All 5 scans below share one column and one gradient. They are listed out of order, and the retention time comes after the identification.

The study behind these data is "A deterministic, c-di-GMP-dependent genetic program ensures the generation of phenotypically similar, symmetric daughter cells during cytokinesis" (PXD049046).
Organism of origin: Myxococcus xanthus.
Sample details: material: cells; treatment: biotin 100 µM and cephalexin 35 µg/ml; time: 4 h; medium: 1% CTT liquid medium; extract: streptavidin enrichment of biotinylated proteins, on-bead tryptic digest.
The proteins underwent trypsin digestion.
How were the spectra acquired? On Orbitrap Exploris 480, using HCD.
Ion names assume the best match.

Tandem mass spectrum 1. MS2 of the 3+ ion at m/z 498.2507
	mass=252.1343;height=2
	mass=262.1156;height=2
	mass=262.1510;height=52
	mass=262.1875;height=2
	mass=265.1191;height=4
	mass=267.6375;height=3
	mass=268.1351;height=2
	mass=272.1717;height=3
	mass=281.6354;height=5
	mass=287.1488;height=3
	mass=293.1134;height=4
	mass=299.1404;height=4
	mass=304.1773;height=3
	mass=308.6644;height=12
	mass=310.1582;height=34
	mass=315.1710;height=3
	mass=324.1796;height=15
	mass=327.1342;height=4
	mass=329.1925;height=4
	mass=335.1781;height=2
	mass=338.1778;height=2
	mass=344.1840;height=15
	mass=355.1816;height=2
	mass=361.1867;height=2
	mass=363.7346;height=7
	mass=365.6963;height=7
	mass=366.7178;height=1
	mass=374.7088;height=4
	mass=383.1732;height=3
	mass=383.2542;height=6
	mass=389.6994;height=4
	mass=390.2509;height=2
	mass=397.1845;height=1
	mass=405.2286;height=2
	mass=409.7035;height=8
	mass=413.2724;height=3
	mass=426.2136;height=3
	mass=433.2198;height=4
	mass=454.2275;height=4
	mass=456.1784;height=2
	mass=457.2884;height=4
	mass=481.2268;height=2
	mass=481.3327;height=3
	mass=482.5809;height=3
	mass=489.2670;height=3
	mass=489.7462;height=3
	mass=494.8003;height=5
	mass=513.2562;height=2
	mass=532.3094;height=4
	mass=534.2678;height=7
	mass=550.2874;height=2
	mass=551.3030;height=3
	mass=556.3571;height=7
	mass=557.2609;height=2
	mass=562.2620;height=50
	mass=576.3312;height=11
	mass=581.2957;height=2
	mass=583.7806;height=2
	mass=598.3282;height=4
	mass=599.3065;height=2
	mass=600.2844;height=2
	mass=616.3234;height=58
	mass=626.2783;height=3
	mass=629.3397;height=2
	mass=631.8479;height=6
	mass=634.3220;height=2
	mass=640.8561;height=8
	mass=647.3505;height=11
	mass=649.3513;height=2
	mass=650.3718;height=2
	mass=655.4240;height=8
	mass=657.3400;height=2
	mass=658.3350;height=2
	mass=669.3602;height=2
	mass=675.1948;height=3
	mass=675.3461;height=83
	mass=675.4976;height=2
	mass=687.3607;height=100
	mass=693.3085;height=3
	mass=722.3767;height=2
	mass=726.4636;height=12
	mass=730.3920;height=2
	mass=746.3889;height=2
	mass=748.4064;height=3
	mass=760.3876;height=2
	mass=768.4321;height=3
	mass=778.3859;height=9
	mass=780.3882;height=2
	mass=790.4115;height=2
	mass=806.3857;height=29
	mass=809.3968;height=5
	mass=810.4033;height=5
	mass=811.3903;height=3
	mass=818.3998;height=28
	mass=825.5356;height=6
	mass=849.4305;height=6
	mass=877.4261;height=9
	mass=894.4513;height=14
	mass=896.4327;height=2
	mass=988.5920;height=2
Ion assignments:
ion	m/z
y2+ +SR	262.1510
y3+ +K(+226.08)	616.3234
y3++	308.6644
y4+ +A	687.3607
y4++	344.1840
y5+ +M	818.3998
y5++	409.7035
b2+ +FR	304.1773
b3+ +E	433.2198
b4+ +E	562.2620
b4++	281.6354
b5+ +L	675.3461
b5++	338.1778
b6+ +M	806.3857
b7+ +A	877.4261
y4-H2O++	335.1781
b2-NH3+	287.1488
b5-H2O+	657.3400
a3+	405.2286
a4+	534.2678
a5+	647.3505
a7+	849.4305
int. AK(+226.08)	426.2136
int. MAK(+226.08)	557.2609
Proposed peptide: FREELMAK(+226.08)SR
Match confidence: 0.90
tR = 22.0 min

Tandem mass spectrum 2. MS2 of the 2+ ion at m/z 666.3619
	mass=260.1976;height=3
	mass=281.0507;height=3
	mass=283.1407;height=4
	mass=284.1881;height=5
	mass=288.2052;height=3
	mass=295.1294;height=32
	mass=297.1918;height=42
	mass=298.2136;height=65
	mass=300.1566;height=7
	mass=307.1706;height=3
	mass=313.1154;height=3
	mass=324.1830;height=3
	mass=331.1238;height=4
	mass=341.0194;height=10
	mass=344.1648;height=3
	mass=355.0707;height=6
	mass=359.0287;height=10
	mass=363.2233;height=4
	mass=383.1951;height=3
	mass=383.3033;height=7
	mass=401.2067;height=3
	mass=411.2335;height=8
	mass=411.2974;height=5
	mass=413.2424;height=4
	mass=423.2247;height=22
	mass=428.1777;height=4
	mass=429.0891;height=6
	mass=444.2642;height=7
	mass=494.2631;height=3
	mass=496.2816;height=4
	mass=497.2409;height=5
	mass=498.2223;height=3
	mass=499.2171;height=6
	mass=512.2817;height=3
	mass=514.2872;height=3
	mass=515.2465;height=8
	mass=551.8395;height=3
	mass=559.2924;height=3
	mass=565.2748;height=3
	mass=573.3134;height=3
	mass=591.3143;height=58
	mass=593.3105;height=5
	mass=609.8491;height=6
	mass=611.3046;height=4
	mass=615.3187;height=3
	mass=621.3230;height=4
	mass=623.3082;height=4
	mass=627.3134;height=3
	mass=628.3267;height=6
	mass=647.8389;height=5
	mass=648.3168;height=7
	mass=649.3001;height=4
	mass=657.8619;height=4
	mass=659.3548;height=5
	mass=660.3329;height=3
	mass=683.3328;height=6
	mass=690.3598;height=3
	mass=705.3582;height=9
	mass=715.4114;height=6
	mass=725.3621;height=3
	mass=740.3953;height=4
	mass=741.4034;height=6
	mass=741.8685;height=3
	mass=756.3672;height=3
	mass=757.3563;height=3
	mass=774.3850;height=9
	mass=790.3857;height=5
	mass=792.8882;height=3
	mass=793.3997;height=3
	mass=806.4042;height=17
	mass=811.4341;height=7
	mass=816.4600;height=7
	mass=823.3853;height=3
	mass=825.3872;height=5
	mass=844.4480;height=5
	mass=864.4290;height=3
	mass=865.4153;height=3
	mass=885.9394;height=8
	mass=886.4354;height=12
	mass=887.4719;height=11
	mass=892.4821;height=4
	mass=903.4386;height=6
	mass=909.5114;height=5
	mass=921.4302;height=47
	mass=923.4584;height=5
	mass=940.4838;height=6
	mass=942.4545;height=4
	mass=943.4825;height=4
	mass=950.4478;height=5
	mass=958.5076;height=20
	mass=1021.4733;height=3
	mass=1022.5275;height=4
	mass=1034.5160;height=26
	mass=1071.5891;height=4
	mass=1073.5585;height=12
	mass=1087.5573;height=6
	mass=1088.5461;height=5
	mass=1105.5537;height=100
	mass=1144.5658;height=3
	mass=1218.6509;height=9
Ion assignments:
ion	m/z
y2+ +FE	295.1294
y3+ +K	423.2247
y4+ +A	494.2631
y5+ +P	591.3143
y6+ +N	705.3582
y7+ +T	806.4042
y8+ +D	921.4302
y9+ +I	1034.5160
y10+ +A	1105.5537
b3+ +IIA	298.2136
b4+ +I	411.2974
b9+	909.5114
b9-NH3+	892.4821
a4+	383.3033
int. NPA	283.1407
int. PAK	297.1918
int. AID	300.1566
int. DTN-H2O	313.1154
int. DTN	331.1238
int. AIDT	401.2067
int. NPAK	411.2335
int. IAID	413.2424
int. DTNP	428.1777
int. PAKF	444.2642
Proposed peptide: IIAIDTNPAKFE
Match confidence: 0.99
tR = 24.2 min

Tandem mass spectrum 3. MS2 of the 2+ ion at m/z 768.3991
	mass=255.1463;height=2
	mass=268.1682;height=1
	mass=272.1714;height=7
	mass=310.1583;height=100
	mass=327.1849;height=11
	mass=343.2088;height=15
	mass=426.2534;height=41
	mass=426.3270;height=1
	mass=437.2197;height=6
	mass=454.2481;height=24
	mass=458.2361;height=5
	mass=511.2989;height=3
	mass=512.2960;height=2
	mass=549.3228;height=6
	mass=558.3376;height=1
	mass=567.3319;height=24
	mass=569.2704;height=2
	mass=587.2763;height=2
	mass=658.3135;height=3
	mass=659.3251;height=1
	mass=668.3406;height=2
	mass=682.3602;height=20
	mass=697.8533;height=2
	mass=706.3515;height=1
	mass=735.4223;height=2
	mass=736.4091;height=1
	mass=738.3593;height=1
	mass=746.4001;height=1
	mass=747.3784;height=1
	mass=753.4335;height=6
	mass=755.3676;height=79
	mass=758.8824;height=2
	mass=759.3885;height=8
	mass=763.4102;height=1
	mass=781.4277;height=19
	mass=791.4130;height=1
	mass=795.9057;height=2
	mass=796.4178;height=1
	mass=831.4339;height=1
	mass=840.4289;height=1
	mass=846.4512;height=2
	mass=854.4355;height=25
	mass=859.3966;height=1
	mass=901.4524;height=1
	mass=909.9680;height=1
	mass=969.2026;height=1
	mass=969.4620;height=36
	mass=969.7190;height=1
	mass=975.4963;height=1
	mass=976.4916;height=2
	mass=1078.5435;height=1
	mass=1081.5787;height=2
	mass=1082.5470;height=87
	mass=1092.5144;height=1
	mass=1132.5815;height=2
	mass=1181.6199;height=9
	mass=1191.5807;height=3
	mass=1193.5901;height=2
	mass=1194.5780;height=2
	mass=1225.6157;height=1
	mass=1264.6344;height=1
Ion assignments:
ion	m/z
y2+ +PR	272.1714
y3+ +A	343.2088
y4+ +D	458.2361
y5+ +E	587.2763
y6+ +A	658.3135
y7+ +P	755.3676
y8+ +V	854.4355
y9+ +D	969.4620
y10+ +L	1082.5470
y11+ +V	1181.6199
b2+ +K(+226.08)V	454.2481
b3+ +L	567.3319
b4+ +D	682.3602
b5+ +V	781.4277
b9+	1193.5901
b10+ +A	1264.6344
y2-NH3+	255.1463
y5-H2O+	569.2704
b2-NH3+	437.2197
b3-H2O+	549.3228
b5-H2O+	763.4102
a1+	327.1849
a2+	426.2534
a5+	753.4335
precursor-H2O++	759.3885
Proposed peptide: K(+226.08)VLDVPAEDAPR
Match confidence: 0.90
tR = 22.9 min

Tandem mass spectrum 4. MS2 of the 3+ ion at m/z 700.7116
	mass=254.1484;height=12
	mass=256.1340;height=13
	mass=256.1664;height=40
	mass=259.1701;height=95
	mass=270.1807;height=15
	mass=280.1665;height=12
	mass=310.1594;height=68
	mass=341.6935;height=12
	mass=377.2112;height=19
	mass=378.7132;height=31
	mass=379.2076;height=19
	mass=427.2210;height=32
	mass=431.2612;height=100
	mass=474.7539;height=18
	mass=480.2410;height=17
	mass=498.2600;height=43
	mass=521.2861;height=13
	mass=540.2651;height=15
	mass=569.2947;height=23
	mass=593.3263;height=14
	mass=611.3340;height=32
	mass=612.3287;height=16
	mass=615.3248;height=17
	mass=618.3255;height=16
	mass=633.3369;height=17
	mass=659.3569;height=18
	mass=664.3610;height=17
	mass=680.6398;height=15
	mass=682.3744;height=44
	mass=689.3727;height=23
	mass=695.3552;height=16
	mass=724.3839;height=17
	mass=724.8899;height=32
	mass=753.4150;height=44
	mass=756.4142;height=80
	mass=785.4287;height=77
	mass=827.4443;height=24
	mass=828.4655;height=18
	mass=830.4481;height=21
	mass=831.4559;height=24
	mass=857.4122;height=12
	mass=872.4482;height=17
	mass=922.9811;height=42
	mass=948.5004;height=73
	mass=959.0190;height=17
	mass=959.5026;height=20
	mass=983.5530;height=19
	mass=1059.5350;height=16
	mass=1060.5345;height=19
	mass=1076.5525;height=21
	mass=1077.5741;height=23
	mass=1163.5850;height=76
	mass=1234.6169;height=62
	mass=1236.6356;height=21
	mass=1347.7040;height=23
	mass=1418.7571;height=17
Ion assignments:
ion	m/z
y4+	431.2612
y5+ +K(+226.08)	785.4287
y6+ +Y	948.5004
y6++	474.7539
y7+ +Q	1076.5525
y8+ +S	1163.5850
y9+ +A	1234.6169
y10+ +L	1347.7040
y11+ +A	1418.7571
y15++	922.9811
b3+ +AIA	256.1664
b7+	682.3744
b8+ +A	753.4150
y7-NH3+	1059.5350
b7-H2O+	664.3610
int. PSIE	427.2210
y7-NH3+ iso1	1060.5345
Proposed peptide: AIAPSIEALASQYK(+226.08)GQVK
Match confidence: 0.90
tR = 34.7 min

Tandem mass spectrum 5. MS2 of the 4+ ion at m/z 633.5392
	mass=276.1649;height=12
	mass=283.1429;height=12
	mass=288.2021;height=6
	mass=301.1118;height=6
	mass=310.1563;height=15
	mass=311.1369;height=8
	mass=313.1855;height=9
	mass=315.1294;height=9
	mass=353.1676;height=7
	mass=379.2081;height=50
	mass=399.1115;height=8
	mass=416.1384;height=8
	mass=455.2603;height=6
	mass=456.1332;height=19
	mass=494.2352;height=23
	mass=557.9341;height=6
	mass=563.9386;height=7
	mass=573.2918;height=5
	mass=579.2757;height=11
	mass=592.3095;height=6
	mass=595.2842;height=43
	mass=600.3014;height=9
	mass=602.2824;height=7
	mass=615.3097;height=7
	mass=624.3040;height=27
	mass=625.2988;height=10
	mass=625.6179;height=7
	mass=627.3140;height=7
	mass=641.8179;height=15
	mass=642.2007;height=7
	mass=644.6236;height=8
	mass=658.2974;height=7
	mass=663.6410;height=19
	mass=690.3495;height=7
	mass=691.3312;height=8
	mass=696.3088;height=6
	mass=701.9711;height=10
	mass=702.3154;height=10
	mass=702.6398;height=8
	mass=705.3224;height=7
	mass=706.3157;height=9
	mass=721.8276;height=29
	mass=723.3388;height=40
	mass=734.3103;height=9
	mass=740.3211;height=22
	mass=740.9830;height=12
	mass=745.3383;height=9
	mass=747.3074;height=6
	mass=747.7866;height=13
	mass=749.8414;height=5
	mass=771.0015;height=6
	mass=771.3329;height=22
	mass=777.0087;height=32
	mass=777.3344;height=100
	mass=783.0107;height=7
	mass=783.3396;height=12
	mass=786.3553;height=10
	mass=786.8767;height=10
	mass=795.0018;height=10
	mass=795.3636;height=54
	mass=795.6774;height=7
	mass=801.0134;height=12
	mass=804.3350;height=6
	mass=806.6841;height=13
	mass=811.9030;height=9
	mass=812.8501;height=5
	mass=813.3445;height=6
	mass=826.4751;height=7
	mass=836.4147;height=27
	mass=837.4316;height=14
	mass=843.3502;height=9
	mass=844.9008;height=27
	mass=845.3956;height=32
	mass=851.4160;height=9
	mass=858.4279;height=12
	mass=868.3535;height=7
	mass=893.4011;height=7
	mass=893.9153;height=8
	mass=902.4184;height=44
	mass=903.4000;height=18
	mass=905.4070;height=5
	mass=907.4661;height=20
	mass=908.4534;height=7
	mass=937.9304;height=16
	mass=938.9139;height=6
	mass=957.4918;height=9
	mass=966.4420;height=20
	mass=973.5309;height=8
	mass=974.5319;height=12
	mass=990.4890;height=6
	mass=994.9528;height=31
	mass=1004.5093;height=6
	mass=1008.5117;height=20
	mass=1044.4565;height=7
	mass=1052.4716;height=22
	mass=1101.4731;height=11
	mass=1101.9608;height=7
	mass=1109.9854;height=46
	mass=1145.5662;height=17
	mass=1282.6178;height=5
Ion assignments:
ion	m/z
y3+ +GFR	379.2081
y4+ +D	494.2352
y5+ +T	595.2842
y6+ +Q	723.3388
y7+ +I	836.4147
y8+ +A	907.4661
y9+ +T	1008.5117
y10+ +H	1145.5662
y10++	573.2918
y11+ +H	1282.6178
y11++	641.8179
y12++ +C(+57.02)	721.8276
y13++ +F	795.3636
y14++ +V	844.9008
y15++ +D	902.4184
y16++ +A	937.9304
y16+++	625.6179
y17++ +G	966.4420
y17+++	644.6236
y18++ +G	994.9528
y18+++	663.6410
y19++ +D	1052.4716
y19+++	701.9711
y20++ +D	1109.9854
y20+++	740.3211
y21+++ +Q	783.0107
y22+++ +A	806.6841
b3+ +IAQ	313.1855
b9+	843.3502
b15++	812.8501
b22+++	786.3553
y6-H2O+	705.3224
y6-NH3+	706.3157
y6-H2O++	353.1676
y9-H2O+	990.4890
y15-H2O++	893.4011
y15-NH3++	893.9153
y20-NH3++	1101.4731
b15-NH3++	804.3350
int. DGGA	301.1118
int. AQD	315.1294
int. QDDG	416.1384
y21+++ iso1	783.3396
b15++ iso1	813.3445
y14++ iso1	845.3956
Proposed peptide: IAQDDGGADVFC(+57.02)HHTAIQTDGFR
Match confidence: 0.99
tR = 21.7 min